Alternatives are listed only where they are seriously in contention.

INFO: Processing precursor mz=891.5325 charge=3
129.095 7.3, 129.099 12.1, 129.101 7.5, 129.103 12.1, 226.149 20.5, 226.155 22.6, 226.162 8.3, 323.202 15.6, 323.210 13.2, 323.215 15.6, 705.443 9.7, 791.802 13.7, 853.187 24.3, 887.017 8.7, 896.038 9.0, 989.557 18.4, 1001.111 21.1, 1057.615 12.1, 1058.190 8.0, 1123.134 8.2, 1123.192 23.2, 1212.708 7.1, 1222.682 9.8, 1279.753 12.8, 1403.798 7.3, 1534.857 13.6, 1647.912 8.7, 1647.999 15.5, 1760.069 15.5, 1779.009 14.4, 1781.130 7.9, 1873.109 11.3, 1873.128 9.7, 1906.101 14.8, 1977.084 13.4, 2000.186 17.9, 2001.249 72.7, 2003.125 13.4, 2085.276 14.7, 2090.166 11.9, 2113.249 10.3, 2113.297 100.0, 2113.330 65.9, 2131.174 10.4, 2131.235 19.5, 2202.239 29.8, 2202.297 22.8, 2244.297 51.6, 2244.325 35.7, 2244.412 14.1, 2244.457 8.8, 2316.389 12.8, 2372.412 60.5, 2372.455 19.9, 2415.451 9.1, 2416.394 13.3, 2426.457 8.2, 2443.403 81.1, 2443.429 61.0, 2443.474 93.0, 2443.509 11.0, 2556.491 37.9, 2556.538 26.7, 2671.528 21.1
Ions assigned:
896.038,b16++
2001.249,b18
1001.111,b18++
1057.615,b19++
1123.134,b20++
1222.682,b22++
2316.389,y21-H2O
887.017,b16-H2O++
2426.457,b22-H2O
Hits: {"KLPKPPKPVSKMRMATPLLMQALP": "tentative, 60%"}
Measured neutral mass: 2671.576 Da

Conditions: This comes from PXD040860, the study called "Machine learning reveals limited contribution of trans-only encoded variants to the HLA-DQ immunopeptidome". The material is from Homo sapiens. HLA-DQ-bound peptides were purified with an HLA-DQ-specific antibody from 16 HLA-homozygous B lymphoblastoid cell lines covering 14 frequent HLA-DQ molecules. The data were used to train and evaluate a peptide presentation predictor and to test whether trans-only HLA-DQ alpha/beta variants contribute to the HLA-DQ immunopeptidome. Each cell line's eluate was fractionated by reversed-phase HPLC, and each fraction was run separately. Conditions of this sample: run type: fraction series; strain: IHW09023; material: HLA-homozygous B lymphoblastoid cells; medium: RPMI with 15% fetal bovine serum and sodium pyruvate; extract: HLA-DQ-bound peptides (SPVL3 antibody affinity eluate); fraction: RP-HPLC fraction 24. Data were acquired on peptides that had not been treated with a protease. Instrument of acquisition: TripleTOF 5600.